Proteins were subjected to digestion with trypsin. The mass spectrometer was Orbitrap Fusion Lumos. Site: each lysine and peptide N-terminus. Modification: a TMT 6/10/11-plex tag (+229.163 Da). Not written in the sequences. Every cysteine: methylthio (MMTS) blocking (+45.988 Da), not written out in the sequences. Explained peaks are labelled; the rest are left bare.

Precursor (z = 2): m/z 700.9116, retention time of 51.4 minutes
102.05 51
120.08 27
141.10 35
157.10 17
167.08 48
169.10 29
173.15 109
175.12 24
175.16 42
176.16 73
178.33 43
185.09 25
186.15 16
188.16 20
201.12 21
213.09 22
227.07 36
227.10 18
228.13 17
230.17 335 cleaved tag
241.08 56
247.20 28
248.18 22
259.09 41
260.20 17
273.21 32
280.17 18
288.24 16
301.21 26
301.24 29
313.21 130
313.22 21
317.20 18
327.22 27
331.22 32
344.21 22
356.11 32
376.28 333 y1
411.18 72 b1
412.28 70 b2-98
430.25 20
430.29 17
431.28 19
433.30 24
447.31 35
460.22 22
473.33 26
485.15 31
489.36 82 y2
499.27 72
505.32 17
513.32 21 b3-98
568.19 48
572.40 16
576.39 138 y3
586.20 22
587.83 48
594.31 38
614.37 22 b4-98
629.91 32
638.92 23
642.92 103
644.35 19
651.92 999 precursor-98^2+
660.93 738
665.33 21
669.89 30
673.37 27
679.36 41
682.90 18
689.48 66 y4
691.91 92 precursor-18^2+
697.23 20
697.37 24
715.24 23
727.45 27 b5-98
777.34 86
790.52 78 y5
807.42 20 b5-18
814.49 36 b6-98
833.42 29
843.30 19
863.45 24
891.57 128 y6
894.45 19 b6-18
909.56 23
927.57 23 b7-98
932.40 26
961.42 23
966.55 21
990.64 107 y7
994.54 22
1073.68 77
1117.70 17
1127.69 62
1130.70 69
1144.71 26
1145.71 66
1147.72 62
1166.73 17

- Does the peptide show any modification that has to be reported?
  Yes. Mods: phosphorylation on T1.

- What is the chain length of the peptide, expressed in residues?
  The peptide has 8 residues.

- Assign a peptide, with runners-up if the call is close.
  T[Phospho]VTTLSIK (almost certain)

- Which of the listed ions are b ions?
  b1.

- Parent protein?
  Titin (Ttn, A2ASS6), residues 27237 to 27244.

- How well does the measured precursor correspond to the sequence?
  The error is -0.5 ppm relative to the theoretical m/z of 700.9119.